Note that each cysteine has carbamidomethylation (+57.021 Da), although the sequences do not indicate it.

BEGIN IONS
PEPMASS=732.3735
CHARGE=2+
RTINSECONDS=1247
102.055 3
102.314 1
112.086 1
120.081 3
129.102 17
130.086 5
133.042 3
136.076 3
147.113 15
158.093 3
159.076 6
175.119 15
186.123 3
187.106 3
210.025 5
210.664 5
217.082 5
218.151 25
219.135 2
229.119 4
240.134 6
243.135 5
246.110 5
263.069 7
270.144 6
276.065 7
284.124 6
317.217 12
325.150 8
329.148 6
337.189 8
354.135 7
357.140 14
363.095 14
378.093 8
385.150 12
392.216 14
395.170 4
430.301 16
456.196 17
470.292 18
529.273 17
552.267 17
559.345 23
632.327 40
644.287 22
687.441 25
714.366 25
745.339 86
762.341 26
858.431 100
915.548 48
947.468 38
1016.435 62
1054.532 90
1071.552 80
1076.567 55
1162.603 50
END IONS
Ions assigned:
* 1016.44 = b9-H2O
* 1162.60 = y10
* 915.55 = y8
* 632.33 = y11^2
* 687.44 = y6
* 218.15 = y2
* 559.35 = y5
* 129.10 = y1-H2O
* 430.30 = y4
* 147.11 = y1
* 363.10 = int(SCD)
* 317.22 = y3
* 284.12 = b3-H2O
* 130.09 = y1-NH3
* 133.04 = imm C(cam)
* 102.06 = a1
Assignment: EATSCDLKELVAK 99%
PTMs: only the fixed ones
Formula: C61H106N16O23S
Precursor mass error: -0.9 ppm
Explained intensity: 32%
Backbone bonds with an ion: 9 of 12
Residues whose order the peaks leave open: E1-A2, S4-C5, D6-L7

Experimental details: The sample was obtained from Chlamydomonas reinhardtii. The study examines how UV-B exposure changes the proteome of the green alga Chlamydomonas reinhardtii, with attention to photoprotection and light-harvesting complex proteins. Cells were exposed to UV-B or kept under a UV-B-blocking filter, both under dim white light, for 16 h, in three biological replicates each. Sample details: material: cells, membrane-enriched pellet; treatment: UV-B; time: 16 h; medium: High Salt Medium. Peptides were generated by digestion with trypsin. The experiment used Q Exactive HF as its mass spectrometer.